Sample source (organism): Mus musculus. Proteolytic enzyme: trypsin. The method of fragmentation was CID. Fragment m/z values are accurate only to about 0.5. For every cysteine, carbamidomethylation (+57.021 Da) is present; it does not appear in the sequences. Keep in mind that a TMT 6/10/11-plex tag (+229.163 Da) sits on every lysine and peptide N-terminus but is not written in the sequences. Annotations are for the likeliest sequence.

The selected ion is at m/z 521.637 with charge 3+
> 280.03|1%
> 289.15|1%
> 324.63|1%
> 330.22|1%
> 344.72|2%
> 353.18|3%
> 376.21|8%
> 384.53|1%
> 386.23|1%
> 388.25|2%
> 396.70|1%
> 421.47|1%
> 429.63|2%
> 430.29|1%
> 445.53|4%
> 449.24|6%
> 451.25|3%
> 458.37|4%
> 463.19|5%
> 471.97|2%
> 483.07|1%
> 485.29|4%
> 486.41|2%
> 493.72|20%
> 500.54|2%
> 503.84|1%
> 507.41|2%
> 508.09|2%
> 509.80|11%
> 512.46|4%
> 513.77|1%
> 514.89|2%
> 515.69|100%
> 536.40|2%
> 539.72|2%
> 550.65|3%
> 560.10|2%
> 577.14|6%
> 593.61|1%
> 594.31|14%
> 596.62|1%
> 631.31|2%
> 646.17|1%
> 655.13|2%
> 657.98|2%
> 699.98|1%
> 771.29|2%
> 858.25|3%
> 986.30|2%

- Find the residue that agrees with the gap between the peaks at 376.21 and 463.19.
  The gap amounts to 86.98; the matching residue is serine (S) at residue mass 87.03.

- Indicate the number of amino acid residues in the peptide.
  Peptide length = 10 residues.

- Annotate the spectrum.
  353.18 → y5²⁺
376.21 → y1
429.63 → b5²⁺
449.24 → b6-H2O²⁺
458.37 → b6²⁺
463.19 → y2
493.72 → b7²⁺
515.69 → precursor-H2O³⁺
550.65 → b8²⁺
577.14 → y3
594.31 → b9²⁺
858.25 → b5

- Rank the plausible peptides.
  - WLELSGANSK: almost certain, 99%

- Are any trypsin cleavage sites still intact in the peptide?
  No.